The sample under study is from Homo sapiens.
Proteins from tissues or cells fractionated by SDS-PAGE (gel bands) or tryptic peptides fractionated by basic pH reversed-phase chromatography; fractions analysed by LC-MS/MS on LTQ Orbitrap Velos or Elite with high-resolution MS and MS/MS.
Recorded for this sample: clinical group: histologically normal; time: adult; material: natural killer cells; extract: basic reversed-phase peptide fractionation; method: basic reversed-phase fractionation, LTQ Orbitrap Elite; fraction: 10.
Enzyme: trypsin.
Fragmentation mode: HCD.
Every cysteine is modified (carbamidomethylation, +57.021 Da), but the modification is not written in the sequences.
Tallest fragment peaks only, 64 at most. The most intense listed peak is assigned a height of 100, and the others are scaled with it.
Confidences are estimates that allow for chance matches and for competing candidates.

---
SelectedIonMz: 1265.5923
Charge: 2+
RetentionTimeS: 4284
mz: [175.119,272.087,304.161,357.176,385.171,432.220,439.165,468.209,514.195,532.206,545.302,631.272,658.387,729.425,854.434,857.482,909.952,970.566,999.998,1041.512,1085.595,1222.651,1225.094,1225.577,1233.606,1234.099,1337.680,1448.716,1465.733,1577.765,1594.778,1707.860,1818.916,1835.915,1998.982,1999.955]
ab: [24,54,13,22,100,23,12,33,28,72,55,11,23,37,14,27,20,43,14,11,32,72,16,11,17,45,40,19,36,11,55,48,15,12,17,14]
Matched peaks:
| m/z | ion |
|---|---|
| 175.119 | y1 |
| 304.161 | y2 |
| 357.176 | DLQ internal |
| 432.220 | y3 |
| 514.195 | b4-H2O |
| 532.206 | b4 |
| 545.302 | y4 |
| 658.387 | y5 |
| 729.425 | y6 |
| 854.434 | y14 2+ |
| 857.482 | y7 |
| 909.952 | y15-NH3 2+ |
| 970.566 | y8 |
| 999.998 | y16 2+ |
| 1085.595 | y9 |
| 1222.651 | y10 |
| 1337.680 | y11 |
| 1448.716 | y12-NH3 |
| 1465.733 | y12 |
| 1577.765 | y13-NH3 |
| 1594.778 | y13 |
| 1707.860 | y14 |
| 1835.915 | y15 |
| 1998.982 | y16 |
Top candidate: [+43.0058]-N[+0.9840]ELMYQLEQDHDLQAILQER, 99%
Modified residues: carbamylation on the N-terminus and deamidation on N1 | Mass error: -4.2 ppm | Bond coverage: 16 of 19 | Taxon: Homo sapiens | Observed mass: 2529.170 Da | Stretches of unproven order: N1-M4